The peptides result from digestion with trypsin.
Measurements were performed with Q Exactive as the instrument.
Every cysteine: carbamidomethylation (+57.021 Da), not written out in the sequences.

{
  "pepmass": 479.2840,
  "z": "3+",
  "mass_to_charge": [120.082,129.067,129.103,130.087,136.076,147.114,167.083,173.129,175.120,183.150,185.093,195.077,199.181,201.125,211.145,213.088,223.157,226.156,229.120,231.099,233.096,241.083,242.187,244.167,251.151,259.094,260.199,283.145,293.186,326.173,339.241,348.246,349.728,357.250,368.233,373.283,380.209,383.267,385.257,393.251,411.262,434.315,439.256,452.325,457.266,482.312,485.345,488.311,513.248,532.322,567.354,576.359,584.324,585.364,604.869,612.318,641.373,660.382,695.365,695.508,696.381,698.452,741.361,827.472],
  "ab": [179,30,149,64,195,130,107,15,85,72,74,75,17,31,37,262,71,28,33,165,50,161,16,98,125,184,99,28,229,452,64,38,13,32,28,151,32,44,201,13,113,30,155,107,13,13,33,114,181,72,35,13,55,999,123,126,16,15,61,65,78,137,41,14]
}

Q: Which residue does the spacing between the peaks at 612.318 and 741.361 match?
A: The step is 129.043; glutamate (E) has residue mass 129.043 and matches it.

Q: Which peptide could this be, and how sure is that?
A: HLFDVEPIKLPK [0.99]

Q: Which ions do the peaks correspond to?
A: 147.114 is y_1, 244.167 is y_2, 357.250 is y_3, 485.345 is y_4, 348.246 is y_6++, 251.151 is b_2, 513.248 is b_4, 612.318 is b_5, 741.361 is b_6, 129.103 is y_1-H2O, 130.087 is y_1-NH3, 226.156 is y_2-H2O, 339.241 is y_3-H2O, 641.373 is y_11-NH3++, 380.209 is b_3-H2O, 223.157 is a_2, 584.324 is a_5, 120.082 is imm F

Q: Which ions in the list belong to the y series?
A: y1, y2, y3, y4 and y6.

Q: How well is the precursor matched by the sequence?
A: The m/z calculates to 479.2818, so the error is +4.6 ppm.